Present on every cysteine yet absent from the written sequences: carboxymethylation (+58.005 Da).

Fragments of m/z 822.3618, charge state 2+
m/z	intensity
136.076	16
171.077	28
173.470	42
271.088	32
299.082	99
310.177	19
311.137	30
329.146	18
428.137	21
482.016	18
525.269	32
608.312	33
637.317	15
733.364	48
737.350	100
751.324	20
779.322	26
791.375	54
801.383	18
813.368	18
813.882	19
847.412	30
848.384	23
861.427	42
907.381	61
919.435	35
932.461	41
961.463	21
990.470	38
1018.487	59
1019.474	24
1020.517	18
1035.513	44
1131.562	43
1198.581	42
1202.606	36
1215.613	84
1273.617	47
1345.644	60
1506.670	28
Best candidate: HCFYGLQPDSQYK
P(correct): 0.99
Formula: C74H102N18O23S
Monoisotopic mass: 1642.7086 Da
Explained intensity: 49%
Bond coverage: 8 of 12
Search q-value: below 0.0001
Order not shown by the fragments: G5-L6, P8-D9, S10-Q11, Y12-K13
Peak assignments: 737.350 (y6) | 299.082 (b2) | 907.381 (b7) | 1345.644 (y11) | 1018.487 (y9-17) | 1035.513 (y9) | 1198.581 (y10) | 525.269 (y4) | 271.088 (a2) | 1506.670 (y12) | 779.322 (b6) | 848.384 (y7-17) | 428.137 (b3-18) | 961.463 (y8-17) | 751.324 (a6) | 310.177 (y2) | 813.368 (p-18^2) | 136.076 (immonium Y)

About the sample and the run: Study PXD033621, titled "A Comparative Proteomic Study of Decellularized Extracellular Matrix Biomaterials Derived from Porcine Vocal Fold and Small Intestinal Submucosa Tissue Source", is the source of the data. Organism of origin: Sus scrofa. Sample conditions: material: vocal fold; treatment: decellularized. enzyme=trypsin. Instrument used: Orbitrap Fusion.